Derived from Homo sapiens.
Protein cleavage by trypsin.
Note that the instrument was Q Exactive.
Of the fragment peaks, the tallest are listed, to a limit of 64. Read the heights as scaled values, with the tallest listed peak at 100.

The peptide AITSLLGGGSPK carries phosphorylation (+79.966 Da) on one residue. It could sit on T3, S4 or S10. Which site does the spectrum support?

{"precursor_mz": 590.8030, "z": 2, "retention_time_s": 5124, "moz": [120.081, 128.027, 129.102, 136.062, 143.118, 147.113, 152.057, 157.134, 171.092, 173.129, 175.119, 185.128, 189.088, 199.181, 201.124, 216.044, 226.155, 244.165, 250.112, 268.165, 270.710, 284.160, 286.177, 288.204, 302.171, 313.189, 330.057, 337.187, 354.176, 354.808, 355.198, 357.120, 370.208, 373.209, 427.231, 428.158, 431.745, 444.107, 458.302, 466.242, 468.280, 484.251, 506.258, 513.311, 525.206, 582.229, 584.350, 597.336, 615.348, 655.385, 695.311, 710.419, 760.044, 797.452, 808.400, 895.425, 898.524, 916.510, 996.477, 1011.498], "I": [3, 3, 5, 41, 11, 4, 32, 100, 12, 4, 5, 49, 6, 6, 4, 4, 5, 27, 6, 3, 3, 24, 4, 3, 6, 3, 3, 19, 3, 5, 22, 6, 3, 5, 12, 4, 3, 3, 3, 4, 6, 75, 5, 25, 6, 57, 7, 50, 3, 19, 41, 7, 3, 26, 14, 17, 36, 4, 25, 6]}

The peptide is AITSLLGGGS[Phospho]PK, with the modification on S10. Localization to S10 is in line with y6 at 582.229, y7 at 695.311 and y8 at 808.400; localization to S4 is not. y6 at 582.229, y7 at 695.311 and y9 at 895.425 can be explained by S10 but not by T3.

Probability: 99%
Assigned peaks: 147.113 -> y1, 244.165 -> y2, 525.206 -> y5, 582.229 -> y6, 695.311 -> y7, 808.400 -> y8, 895.425 -> y9, 996.477 -> y10, 185.128 -> b2, 286.177 -> b3, 373.209 -> b4, 129.102 -> y1-18, 226.155 -> y2-18, 313.189 -> y3-98, 370.208 -> y4-98, 427.231 -> y5-98, 484.251 -> y6-98, 597.336 -> y7-98, 710.419 -> y8-98, 797.452 -> y9-98, 268.165 -> b3-18, 355.198 -> b4-18, 468.280 -> b5-18, 157.134 -> a2, 173.129 -> internal-SL-28, 189.088 -> internal-TS, 201.124 -> internal-SL, 284.160 -> internal-ITS-18, 302.171 -> internal-ITS